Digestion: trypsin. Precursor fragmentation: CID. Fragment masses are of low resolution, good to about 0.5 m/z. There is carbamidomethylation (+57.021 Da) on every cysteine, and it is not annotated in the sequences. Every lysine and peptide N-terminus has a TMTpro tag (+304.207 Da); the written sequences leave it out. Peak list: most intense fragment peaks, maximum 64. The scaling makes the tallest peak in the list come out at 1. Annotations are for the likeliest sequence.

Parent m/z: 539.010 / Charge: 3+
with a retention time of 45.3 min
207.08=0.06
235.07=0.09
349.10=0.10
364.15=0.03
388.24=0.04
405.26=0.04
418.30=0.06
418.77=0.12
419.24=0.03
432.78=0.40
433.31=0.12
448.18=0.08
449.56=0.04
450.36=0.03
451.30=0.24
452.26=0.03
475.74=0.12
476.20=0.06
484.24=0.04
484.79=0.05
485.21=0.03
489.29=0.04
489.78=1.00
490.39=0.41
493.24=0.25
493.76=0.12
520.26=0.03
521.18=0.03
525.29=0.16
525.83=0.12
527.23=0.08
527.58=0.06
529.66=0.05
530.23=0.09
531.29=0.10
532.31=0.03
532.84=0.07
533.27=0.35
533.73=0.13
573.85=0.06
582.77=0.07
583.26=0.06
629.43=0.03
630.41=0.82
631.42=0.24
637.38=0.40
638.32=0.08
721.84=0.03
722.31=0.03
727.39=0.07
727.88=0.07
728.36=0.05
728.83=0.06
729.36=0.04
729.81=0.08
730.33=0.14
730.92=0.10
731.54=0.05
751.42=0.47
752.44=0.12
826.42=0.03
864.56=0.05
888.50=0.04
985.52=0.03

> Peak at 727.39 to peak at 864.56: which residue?
The spacing comes out at 137.17. That corresponds to histidine (H), residue mass 137.06.

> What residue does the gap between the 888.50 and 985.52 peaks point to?
That is a gap of 97.02, so it matches proline (P) (residue mass 97.05).

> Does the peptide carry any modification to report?
No reportable modification.

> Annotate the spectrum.
451.30 is y1+ +K | 637.38 is y3+ +VS | 751.42 is y4+ +N | 888.50 is y5+ +H | 985.52 is y6+ +P | 493.24 is y6++ | 418.30 is b1+ +I | 531.29 is b2+ +I | 630.41 is b3+ +V | 727.39 is b4+ +P | 864.56 is b5+ +H | 432.78 is b5++ | 489.78 is b6++ +N | 520.26 is y2-H2O+ | 530.23 is b7-H2O++ | 533.27 is p-H2O+++ | 452.26 is y1+ isotope | 532.31 is b2+ isotope | 631.42 is b3+ isotope | 638.32 is y3+ isotope | 752.44 is y4+ isotope

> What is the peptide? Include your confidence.
IIVPHNVSK (almost certain, 99%)

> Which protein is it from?
Enhancer of mRNA-decapping protein 3 (EDC3, Q96F86), residues 261 to 269.

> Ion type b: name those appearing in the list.
b1, b2, b3, b4, b5 and b6.

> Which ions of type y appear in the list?
y1, y3, y4, y5 and y6.